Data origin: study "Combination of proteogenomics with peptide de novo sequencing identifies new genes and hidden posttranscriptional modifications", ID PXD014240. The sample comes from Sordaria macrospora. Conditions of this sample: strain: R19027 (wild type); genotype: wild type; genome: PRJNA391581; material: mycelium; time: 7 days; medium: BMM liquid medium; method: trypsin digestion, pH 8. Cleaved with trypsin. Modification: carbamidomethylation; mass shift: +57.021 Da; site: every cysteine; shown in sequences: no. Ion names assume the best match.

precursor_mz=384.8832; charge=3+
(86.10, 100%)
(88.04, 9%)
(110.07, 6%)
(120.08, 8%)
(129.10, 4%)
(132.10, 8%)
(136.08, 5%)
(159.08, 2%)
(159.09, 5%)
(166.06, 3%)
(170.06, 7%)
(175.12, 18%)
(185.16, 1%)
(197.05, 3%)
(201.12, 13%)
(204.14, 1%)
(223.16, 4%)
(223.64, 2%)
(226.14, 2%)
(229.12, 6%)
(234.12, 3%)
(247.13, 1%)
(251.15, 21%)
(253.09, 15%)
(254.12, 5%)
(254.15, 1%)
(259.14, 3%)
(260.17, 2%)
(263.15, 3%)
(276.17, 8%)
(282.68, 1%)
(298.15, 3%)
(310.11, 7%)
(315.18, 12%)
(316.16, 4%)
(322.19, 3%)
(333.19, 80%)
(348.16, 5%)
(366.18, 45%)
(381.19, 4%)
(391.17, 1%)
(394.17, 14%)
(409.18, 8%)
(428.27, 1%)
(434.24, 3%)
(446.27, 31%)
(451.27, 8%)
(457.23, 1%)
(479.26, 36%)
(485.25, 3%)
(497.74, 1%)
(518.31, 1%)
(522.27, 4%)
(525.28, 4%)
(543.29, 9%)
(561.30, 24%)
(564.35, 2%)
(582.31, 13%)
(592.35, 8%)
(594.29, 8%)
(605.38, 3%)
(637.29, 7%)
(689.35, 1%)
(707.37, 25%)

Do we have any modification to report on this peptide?
No modifications to list.

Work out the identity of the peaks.
y1 +R at 175.12 | y2 +T at 276.17 | y3 +G at 333.19 | y4 +L at 446.27 | y4++ at 223.64 | y5 +D at 561.30 | b2 +LH at 251.15 | b3 +D at 366.18 | b4 +L at 479.26 | b5 +L at 592.35 | b6 +D at 707.37 | y2-NH3 at 259.14 | y3-H2O at 315.18 | y3-NH3 at 316.16 | y4-H2O at 428.27 | y5-H2O at 543.29 | b3-H2O at 348.16 | b6-H2O at 689.35 | a2 at 223.16 | a4 at 451.27 | a5 at 564.35 | internal GT at 159.08 | internal DL-CO at 201.12 | internal DL at 229.12 | internal HD at 253.09 | internal DLLD at 457.23 | imm(L/I) at 86.10 | imm(D) at 88.04 | imm(H) at 110.07

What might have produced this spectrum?
LHDLLDLGTR - confident

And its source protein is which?
Sec39 domain-containing protein (SMACR_04042, A0A8S8ZZ44), residues 645 to 654.

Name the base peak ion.
The ion observed at m/z 86.10 is imm(L/I). It represents the immonium ion of leucine or isoleucine.